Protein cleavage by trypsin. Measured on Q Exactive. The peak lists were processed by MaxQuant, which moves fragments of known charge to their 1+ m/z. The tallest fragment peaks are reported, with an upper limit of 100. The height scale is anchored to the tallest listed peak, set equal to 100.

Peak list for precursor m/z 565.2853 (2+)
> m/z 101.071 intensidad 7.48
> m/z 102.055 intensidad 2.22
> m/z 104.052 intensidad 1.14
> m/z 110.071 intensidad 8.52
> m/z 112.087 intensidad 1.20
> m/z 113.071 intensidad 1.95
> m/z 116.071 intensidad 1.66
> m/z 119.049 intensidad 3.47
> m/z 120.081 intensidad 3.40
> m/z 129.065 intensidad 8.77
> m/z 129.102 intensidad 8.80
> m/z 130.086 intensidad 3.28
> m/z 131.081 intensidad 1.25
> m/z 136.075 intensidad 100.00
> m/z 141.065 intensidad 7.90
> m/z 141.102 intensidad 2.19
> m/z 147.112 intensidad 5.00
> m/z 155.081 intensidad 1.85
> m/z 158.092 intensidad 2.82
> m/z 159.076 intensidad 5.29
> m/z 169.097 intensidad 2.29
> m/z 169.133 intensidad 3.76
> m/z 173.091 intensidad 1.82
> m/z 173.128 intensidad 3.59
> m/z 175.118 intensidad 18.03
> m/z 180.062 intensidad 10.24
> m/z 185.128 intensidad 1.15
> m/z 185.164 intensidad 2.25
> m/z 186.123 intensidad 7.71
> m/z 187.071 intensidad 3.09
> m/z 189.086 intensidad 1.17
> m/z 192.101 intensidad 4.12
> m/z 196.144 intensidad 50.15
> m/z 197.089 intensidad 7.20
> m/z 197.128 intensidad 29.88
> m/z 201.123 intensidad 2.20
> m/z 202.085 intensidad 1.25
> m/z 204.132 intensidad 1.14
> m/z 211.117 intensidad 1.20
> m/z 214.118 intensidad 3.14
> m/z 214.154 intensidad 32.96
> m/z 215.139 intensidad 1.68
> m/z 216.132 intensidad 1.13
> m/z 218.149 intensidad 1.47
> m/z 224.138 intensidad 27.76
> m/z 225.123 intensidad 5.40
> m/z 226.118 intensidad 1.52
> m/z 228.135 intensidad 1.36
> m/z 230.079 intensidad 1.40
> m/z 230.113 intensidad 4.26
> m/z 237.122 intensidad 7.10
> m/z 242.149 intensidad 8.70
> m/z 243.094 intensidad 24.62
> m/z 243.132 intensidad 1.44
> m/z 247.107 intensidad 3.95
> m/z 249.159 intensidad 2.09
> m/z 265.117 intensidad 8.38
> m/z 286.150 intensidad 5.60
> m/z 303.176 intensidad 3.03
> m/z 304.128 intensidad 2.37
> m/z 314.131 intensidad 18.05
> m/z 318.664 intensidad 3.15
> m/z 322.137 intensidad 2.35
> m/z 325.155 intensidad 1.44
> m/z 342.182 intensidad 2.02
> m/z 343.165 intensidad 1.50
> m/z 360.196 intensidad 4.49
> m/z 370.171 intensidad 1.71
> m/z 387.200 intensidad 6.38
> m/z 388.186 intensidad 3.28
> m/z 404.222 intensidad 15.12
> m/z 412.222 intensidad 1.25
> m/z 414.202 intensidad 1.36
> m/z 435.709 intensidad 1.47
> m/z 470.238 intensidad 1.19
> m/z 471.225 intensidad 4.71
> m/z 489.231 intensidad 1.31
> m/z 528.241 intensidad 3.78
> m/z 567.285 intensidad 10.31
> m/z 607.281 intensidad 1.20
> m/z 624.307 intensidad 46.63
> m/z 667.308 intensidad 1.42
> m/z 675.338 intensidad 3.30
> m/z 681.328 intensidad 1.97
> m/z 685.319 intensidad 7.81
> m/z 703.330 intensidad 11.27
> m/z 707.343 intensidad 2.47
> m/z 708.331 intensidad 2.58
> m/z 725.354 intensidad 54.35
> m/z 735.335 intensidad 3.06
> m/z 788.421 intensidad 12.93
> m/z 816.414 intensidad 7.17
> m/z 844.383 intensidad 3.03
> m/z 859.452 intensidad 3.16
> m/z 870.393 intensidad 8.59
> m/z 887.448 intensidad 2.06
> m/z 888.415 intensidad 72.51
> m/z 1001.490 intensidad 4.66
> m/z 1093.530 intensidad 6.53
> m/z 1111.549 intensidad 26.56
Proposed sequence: QLYTGYTQR 99%
Elemental formula: C50H76N14O16 | Precursor error: -0.3 ppm | Bonds covered: 8 of 8 | Order taken from the database: none
Annotated peaks:
  175.118 y1 +R
  303.176 y2 +Q
  404.222 y3 +T
  567.285 y4 +Y
  624.307 y5 +G
  725.354 y6 +T
  888.415 y7 +Y
  1001.490 y8 +L
  242.149 b2 +QL
  158.092 y1-NH3
  286.150 y2-NH3
  607.281 y5-NH3
  707.343 y6-H2O
  435.709 y7-H2O++
  224.138 b2-H2O
  225.123 b2-NH3
  387.200 b3-H2O
  388.186 b3-NH3
  489.231 b4-NH3
  708.331 b6-H2O
  101.071 a1
  214.154 a2
  131.081 TG-CO internal
  141.065 TG-H2O internal
  159.076 TG internal
  230.113 TQ internal
  237.122 YT-CO internal
  247.107 YT-H2O internal
  265.117 YT internal
  304.128 YTG-H2O internal
  322.137 YTG internal
  112.087 imm. R-NH3
  136.075 imm. Y